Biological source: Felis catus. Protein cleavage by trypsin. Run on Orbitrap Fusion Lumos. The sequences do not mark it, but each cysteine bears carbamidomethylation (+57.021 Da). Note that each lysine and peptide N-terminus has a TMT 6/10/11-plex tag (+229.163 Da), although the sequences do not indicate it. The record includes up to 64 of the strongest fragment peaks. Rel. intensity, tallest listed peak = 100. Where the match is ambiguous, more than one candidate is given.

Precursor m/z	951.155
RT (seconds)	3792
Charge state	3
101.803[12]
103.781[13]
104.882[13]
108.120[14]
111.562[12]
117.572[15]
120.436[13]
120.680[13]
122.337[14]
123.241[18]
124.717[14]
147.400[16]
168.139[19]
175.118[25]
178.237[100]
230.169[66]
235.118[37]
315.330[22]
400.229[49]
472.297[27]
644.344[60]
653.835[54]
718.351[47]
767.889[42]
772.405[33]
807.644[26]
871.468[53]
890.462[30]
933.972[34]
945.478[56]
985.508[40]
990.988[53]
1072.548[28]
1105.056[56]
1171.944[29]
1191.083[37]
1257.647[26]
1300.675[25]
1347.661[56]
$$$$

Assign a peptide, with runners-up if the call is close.
LEGDQVNSPHEVLVEYQERPQR [confident]

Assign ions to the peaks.
y1 175.118, intact tag 230.169, int(PH) 235.118, y3 400.229, b2 472.297, b4 644.344, b10(2+) 653.835, b11(2+) 718.351, b12(2+) 767.889, b5 772.405, b6 871.468, y14(2+) 890.462, y15(2+) 933.972, prec-17(3+) 945.478, b7 985.508, y16(2+) 990.988, b8 1072.548, y10-17 1300.675